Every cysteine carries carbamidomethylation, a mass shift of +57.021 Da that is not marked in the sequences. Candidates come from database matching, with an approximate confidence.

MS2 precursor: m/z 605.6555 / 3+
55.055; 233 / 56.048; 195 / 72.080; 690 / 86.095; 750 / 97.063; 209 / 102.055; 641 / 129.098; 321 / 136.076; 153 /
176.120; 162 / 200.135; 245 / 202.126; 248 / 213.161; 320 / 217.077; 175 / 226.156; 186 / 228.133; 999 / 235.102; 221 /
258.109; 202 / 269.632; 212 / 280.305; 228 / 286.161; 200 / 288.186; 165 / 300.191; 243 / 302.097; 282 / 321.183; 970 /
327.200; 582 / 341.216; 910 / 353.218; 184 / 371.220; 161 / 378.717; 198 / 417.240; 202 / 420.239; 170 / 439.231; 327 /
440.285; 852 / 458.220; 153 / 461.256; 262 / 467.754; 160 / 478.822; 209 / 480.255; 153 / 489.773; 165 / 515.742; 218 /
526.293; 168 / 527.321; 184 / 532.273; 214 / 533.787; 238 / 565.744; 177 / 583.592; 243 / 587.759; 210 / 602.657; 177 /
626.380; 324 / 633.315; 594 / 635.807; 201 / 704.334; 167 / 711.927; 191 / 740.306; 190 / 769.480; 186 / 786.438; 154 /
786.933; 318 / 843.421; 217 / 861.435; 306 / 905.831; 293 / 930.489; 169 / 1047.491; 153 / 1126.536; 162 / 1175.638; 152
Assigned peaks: 532.27: y4; 633.32: y5; 861.44: y7; 1047.49: y9; 228.13: b2; 327.20: b3; 527.32: b5; 626.38: b6; 843.42: y7-H2O; 515.74: y9-NH3 2+; 635.81: y12-H2O 2+; 200.14: a2; 258.11: int. AGE; 300.19: int. VTV; 302.10: int. GED; 341.22: int. VVAA; 72.08: immonium V; 86.10: immonium L/I; 102.06: immonium E
Interpretation: NLVTVVAAGEDLTVEER
Assignment confidence: high
Mods: none | Elemental formula: C77H131N21O29 | Theoretical neutral mass: 1813.9422 Da | Precursor error: +1.4 ppm | Backbone bonds with an ion: 8 of 16 | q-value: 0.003 | From protein: 14-3-3-like protein F (L484_017168, W9QVN7) | Residues: 32-48 | Cleavage: one end was not made by the enzyme | Order not fixed by the main ion series: N1-L2, T4-V5, G9-E10, D11-L12, V14-R17

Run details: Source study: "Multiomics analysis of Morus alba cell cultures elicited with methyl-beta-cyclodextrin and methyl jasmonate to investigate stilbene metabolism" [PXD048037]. The sample was obtained from Morus alba. Sample conditions: material: suspension culture cells; extract: total protein, phenol extraction, tryptic digest. The enzyme used for digestion was trypsin. Which instrument and fragmentation? 6550 iFunnel Q-TOF LC/MS and CID.